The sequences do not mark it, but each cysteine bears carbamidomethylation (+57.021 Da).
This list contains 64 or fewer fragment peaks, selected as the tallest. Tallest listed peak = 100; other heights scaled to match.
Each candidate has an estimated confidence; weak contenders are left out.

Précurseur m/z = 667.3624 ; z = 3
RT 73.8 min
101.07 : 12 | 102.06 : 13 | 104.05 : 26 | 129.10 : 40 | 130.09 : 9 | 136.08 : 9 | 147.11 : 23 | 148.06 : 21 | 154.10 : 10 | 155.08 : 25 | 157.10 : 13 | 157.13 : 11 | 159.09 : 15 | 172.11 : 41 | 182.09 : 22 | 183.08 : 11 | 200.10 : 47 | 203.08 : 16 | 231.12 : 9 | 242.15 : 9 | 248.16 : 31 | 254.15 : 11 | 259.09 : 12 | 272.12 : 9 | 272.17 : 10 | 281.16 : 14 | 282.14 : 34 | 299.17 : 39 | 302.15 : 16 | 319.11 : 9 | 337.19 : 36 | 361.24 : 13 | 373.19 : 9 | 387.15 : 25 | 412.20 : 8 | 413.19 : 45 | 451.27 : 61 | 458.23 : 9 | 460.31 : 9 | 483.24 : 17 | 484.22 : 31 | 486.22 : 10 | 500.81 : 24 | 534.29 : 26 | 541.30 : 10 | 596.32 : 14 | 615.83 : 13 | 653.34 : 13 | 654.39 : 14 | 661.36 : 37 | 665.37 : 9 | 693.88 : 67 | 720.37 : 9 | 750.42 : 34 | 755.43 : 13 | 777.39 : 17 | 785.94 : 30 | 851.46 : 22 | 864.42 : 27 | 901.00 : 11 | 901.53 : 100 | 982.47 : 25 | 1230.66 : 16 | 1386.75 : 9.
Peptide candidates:
- QAVMAIGVDDVPSKEVLTK (99%)
Chemical formula: C87H150N22O29S
Calculated monoisotopic mass: 1999.0660 Da
Mass error: -0.3 ppm
Matched intensity: 80%
Protein: D-3-phosphoglycerate dehydrogenase (AXG93_1333s1150, A0A176WQX5)
Position in protein: 597-615
Taxon: Marchantia polymorpha
Fragment assignments:
| m/z | ion |
|---|---|
| 147.11 | y1 |
| 248.16 | y2 |
| 361.24 | y3 |
| 460.31 | y4 |
| 901.53 | y8 |
| 451.27 | y8(2+) |
| 500.81 | y9(2+) |
| 1230.66 | y11 |
| 615.83 | y11(2+) |
| 665.37 | y12(2+) |
| 1386.75 | y13 |
| 693.88 | y13(2+) |
| 750.42 | y14(2+) |
| 785.94 | y15(2+) |
| 851.46 | y16(2+) |
| 901.00 | y17(2+) |
| 200.10 | b2 |
| 299.17 | b3 |
| 129.10 | y1-H2O |
| 130.09 | y1-NH3 |
| 182.09 | b2-H2O |
| 183.08 | b2-NH3 |
| 281.16 | b3-H2O |
| 282.14 | b3-NH3 |
| 412.20 | b4-H2O |
| 413.19 | b4-NH3 |
| 483.24 | b5-H2O |
| 484.22 | b5-NH3 |
| 596.32 | b6-H2O |
| 653.34 | b7-H2O |
| 982.47 | b10-H2O |
| 101.07 | a1 |
| 172.11 | a2 |
| 661.36 | prec-H2O(3+) |
| 157.10 | int. GV |
| 203.08 | int. MA |
| 231.12 | int. VM |
| 242.15 | int. AIG |
| 272.12 | int. GVD |
| 302.15 | int. AVM |
| 373.19 | int. AVMA |
| 387.15 | int. GVDD |
| 541.30 | int. PSKEV |
| 654.39 | int. PSKEVL |
| 102.06 | immonium E |
| 104.05 | immonium M |

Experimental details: The sample was sourced from Marchantia polymorpha. Digestion enzyme: trypsin. These are HCD spectra acquired on Q Exactive.